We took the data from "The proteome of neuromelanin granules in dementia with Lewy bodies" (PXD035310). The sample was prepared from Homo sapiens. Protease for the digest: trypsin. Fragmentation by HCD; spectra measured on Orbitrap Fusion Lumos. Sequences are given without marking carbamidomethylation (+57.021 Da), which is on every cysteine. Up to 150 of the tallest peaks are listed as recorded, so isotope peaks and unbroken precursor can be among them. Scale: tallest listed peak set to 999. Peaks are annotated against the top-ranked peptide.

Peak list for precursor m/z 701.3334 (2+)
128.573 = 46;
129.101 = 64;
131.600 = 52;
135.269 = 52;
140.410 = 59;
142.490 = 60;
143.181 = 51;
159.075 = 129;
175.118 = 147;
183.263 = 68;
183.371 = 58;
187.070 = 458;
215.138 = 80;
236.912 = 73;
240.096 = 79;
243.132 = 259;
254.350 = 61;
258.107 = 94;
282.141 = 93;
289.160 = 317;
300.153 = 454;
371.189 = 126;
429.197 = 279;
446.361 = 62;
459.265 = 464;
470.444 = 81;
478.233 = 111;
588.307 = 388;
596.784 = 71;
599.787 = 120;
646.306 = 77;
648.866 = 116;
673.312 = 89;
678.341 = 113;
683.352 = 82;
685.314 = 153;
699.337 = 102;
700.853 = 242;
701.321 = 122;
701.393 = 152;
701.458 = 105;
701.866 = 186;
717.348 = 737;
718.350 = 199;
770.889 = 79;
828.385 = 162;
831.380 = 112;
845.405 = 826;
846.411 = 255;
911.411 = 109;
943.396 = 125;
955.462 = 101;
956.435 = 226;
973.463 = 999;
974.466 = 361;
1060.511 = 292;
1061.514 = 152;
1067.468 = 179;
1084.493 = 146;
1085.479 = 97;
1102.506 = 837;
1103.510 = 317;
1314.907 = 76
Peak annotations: 175.12 -> y1, 289.16 -> y2, 459.27 -> y4, 588.31 -> y5, 717.35 -> y6, 845.41 -> y7, 973.46 -> y8, 1102.51 -> y9, 187.07 -> b2, 300.15 -> b3, 429.20 -> b4, 685.31 -> b6, 943.40 -> b8, 699.34 -> y6-18, 828.39 -> y7-17, 955.46 -> y8-18, 956.44 -> y8-17, 478.23 -> y8-18(2+), 1084.49 -> y9-18, 1085.48 -> y9-17, 599.79 -> y10-17(2+), 282.14 -> b3-18, 159.08 -> a2, 215.14 -> LE-28 internal, 240.10 -> EQ-18 internal, 243.13 -> LE internal, 258.11 -> EQ internal, 371.19 -> LEQ internal, 718.35 -> y6 isotope, 846.41 -> y7 isotope, 974.47 -> y8 isotope, 1103.51 -> y9 isotope
Putative peptide: DALEQQEEGINR, secure, 99%
PTMs: none
Chemical formula: C56H92N18O24
Theoretical neutral mass: 1400.6532 Da
Share of listed intensity explained: 75%
Backbone bonds with an ion: 9 of 11
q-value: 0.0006
From protein: PRA1 family protein 3 (ARL6IP5, O75915)
Position in protein: 167-178
Neutral mass: 1400.652 Da
Cleavage: one end was not made by the enzyme